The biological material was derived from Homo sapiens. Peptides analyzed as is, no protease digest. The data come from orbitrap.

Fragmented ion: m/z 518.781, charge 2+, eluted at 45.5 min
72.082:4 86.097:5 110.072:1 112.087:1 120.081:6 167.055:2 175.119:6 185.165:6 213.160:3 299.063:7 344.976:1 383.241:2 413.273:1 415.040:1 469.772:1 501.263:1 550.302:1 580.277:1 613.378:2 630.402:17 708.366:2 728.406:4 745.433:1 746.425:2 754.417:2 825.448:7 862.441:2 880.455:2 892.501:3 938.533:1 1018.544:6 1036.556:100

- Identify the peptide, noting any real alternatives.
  {"GSFDSIVRR": "confident"}

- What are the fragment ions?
  1036.556 -> precursor, 630.402 -> y5, 120.081 -> imm F, 175.119 -> y1, 86.097 -> imm L/I, 72.082 -> imm V, 728.406 -> y6-NH3, 892.501 -> y7, 613.378 -> y5-NH3, 862.441 -> b8, 745.433 -> y6, 112.087 -> imm R-NH3

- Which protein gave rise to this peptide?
  3-ketodihydrosphingosine reductase (KDSR, Q06136), residues 309 to 317.